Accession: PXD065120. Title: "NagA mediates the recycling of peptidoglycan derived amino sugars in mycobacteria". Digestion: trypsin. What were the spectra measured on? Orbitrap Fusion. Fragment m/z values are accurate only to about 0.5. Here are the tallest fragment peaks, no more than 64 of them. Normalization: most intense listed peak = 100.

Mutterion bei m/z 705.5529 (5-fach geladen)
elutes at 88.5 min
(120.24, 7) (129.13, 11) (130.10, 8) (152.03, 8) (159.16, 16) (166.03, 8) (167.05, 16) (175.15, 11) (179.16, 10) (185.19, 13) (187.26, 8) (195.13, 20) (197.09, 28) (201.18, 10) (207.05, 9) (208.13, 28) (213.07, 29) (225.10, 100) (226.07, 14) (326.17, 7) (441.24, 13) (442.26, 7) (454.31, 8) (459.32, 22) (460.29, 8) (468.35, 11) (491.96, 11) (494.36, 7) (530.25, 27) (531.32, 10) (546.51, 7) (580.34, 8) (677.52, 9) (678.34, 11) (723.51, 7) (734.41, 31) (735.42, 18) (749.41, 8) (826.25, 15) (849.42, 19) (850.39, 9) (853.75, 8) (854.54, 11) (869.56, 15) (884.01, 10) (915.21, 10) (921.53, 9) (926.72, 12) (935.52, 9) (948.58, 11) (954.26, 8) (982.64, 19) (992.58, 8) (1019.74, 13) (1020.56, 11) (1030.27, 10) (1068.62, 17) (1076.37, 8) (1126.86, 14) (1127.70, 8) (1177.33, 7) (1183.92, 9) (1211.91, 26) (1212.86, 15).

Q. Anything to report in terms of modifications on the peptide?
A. No, none to report.

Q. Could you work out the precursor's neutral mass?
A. Mass (neutral) 3522.728 Da, computed as (m/z − 1.00728) × 5.

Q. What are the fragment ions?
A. 120.24 = F immonium, 152.03 = y2++, 159.16 = W immonium, 175.15 = y1, 197.09 = a2, 207.05 = b2-H2O, 225.10 = b2, 441.24 = y4-H2O, 459.32 = y4, 460.29 = y4 13C, 530.25 = y5, 531.32 = y5 13C, 677.52 = y6, 734.41 = y7, 735.42 = y7 13C, 849.42 = y8, 850.39 = y8 13C, 926.72 = y16++, 948.58 = y9, 1019.74 = y17++, 1076.37 = y18++, 1126.86 = y19++, 1211.91 = y21++

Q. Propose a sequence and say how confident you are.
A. SHPDLDVNSHGLTLWDLDREFKVDGFAGVQR, secure

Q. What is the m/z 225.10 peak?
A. The annotation at m/z 225.10 is b2, which stands for the first 2 residues (SH), charge 1+.

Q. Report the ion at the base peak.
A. m/z 225.10 corresponds to b2, i.e. the first 2 residues (SH), charge 1+.

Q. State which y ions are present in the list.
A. y1, y2, y4, y5, y6, y7, y8, y9, y16, y17, y18, y19 and y21.

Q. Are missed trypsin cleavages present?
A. 2: after R19 and K22.